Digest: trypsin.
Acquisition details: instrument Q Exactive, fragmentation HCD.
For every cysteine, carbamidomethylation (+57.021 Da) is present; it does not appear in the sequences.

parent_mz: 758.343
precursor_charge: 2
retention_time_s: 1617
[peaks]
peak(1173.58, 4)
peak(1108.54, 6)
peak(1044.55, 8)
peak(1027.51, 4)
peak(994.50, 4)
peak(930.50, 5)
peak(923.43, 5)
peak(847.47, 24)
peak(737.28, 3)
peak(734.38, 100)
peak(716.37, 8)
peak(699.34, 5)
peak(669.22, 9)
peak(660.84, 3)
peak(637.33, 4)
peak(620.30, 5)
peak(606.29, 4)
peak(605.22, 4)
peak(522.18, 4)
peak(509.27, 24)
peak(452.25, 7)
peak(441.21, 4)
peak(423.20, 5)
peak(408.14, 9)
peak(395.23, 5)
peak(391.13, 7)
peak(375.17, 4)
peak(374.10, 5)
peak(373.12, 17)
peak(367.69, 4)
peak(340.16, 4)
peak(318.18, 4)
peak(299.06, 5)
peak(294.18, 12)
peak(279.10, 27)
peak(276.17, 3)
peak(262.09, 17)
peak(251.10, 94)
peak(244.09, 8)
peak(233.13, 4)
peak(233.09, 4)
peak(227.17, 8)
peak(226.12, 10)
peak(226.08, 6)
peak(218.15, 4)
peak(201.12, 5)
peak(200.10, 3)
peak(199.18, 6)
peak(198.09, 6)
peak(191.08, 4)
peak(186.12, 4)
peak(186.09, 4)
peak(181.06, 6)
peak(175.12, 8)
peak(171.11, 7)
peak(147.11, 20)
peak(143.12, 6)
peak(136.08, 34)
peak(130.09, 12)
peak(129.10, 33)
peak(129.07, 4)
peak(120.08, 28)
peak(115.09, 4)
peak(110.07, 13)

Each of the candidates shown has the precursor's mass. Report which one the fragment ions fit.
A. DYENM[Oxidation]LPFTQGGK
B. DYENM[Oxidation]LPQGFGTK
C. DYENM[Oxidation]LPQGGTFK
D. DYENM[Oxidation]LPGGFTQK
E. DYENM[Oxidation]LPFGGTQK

C, peptide DYENM[Oxidation]LPQGGTFK.

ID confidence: near certain
Annotated peaks: 147.11 y_1 | 294.18 y_2 | 395.23 y_3 | 452.25 y_4 | 509.27 y_5 | 637.33 y_6 | 734.38 y_7 | 367.69 y_7²⁺ | 847.47 y_8 | 994.50 y_9 | 1108.54 y_10 | 279.10 b_2 | 408.14 b_3 | 522.18 b_4 | 669.22 b_5 | 129.10 y_1-H2O | 130.09 y_1-NH3 | 276.17 y_2-H2O | 620.30 y_6-NH3 | 716.37 y_7-H2O | 930.50 y_9-CH4SO | 1044.55 y_10-CH4SO | 1173.58 y_11-CH4SO | 605.22 b_5-CH4SO | 251.10 a_2 | 186.09 int QG | 226.08 int EN-H2O | 226.12 int PQ | 244.09 int EN | 262.09 int NM[Oxidation] | 340.16 int PQGG | 373.12 int ENM[Oxidation]-H2O | 375.17 int NM[Oxidation]L | 391.13 int ENM[Oxidation] | 441.21 int PQGGT | 120.08 imm. F | 136.08 imm. Y